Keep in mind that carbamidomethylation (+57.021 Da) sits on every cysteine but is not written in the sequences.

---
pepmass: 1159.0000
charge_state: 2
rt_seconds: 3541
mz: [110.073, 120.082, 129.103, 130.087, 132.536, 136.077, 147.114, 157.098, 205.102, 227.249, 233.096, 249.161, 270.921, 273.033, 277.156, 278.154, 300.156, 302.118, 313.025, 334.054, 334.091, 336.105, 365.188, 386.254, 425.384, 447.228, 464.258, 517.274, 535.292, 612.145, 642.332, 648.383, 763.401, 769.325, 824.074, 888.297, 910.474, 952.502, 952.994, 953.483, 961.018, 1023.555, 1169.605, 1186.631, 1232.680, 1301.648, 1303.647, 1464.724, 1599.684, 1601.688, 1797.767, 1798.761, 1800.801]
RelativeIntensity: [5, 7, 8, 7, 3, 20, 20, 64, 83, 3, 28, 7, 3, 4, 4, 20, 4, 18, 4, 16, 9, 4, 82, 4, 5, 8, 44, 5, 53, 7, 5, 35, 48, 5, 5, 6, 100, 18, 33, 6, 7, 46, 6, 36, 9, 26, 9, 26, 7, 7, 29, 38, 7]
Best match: [Carbamyl]-KTMCECYDYLFDIAVSMK, good
Monoisotopic mass: 2315.9935 Da
Bond coverage: 12 of 17
From protein: Methylthioribulose-1-phosphate dehydratase (APIP, Q96GX9)
Protein positions: 208-225
Protein's organism: Homo sapiens
Fragment ions:
* 120.08 = imm F
* 129.10 = y1-18
* 130.09 = y1-17
* 136.08 = imm Y
* 147.11 = y1
* 205.10 = int TM-28
* 233.10 = int TM
* 249.16 = int YL-28
* 277.16 = int YL
* 278.15 = y2
* 300.16 = int DIA
* 365.19 = y3
* 447.23 = y4-17
* 464.26 = y4
* 517.27 = y5-18
* 535.29 = y5
* 642.33 = y11-18^2+
* 648.38 = y6
* 763.40 = y7
* 910.47 = y8
* 1023.56 = y9
* 1169.61 = y10-17
* 1186.63 = y10
* 1301.65 = y11
* 1464.72 = y12

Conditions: This one is from Homo sapiens. Fragmentation was done with HCD.